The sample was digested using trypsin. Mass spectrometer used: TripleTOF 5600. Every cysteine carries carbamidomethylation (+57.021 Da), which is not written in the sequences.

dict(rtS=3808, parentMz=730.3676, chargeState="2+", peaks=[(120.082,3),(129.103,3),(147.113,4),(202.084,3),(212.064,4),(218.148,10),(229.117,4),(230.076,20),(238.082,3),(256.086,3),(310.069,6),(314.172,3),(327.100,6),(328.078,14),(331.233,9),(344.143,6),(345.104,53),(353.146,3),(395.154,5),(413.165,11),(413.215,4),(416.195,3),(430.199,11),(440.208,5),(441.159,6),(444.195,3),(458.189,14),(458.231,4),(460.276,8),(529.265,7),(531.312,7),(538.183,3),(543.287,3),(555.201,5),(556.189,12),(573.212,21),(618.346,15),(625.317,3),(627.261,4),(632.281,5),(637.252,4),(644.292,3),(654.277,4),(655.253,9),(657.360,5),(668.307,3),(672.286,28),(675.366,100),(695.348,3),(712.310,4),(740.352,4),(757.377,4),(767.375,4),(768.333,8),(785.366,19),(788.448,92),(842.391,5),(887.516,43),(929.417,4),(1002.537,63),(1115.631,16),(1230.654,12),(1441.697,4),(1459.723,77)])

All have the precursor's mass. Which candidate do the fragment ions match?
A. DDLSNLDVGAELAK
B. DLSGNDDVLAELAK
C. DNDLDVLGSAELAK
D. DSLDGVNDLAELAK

C, that is, DNDLDVLGSAELAK. b and y ions matched: 7 for A, 7 for B, 20 for C and 6 for D.

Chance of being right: 99%
Labelled peaks: y1-H2O = 129.103, y1 = 147.113, a2 = 202.084, b2-H2O = 212.064, y2 = 218.148, internal-DL = 229.117, b2 = 230.076, internal-AEL = 314.172, b3-NH3 = 328.078, y3 = 331.233, internal-DLD = 344.143, b3 = 345.104, b4-NH3 = 441.159, b4 = 458.189, y4 = 460.276, y5 = 531.312, b5-H2O = 555.201, b5-NH3 = 556.189, b5 = 573.212, y6 = 618.346, b6-H2O = 654.277, b6-NH3 = 655.253, y7-H2O = 657.360, b6 = 672.286, y7 = 675.366, b7-NH3 = 768.333, b7 = 785.366, y8 = 788.448, b8 = 842.391, y9 = 887.516, b9 = 929.417, y10 = 1002.537, y11 = 1115.631, y12 = 1230.654, precursor = 1459.723